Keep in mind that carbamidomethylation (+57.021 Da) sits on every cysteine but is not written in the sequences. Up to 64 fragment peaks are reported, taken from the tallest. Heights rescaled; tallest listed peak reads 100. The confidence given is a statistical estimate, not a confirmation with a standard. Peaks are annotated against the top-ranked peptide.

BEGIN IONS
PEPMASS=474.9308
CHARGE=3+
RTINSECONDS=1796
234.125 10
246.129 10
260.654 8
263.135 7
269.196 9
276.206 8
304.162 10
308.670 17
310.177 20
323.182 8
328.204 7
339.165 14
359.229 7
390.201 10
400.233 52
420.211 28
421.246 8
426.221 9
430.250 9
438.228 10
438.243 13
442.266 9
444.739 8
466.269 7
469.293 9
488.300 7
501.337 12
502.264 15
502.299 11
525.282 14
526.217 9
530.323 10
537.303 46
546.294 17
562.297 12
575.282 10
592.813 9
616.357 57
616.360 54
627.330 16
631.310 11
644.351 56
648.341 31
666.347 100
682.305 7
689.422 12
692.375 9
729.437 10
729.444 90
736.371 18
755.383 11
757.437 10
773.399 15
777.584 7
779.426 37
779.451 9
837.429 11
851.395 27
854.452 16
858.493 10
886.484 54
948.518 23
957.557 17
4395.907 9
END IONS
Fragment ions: 310.177: y2 | 390.201: internal FIE | 400.233: b3 | 438.228: y3 | 537.303: y4 | 616.357: a5 | 627.330: b5-NH3 | 644.351: b5 | 648.341: y5-H2O | 666.347: y5 | 729.444: a6 | 757.437: b6 | 779.426: y6 | 886.484: b7
Candidates, best first: {"DRKPFIEVQYK": "near certain, 99%"}
Molecular formula: C66H103N17O18
Error: +2.7 ppm
Precursor neutral mass: 1421.771 Da

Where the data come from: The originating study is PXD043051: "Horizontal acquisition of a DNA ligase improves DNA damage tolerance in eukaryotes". Organism: Adineta vaga. The sample: material: whole animal soluble protein extract. Digestion: trypsin. Instrument = timsTOF Pro.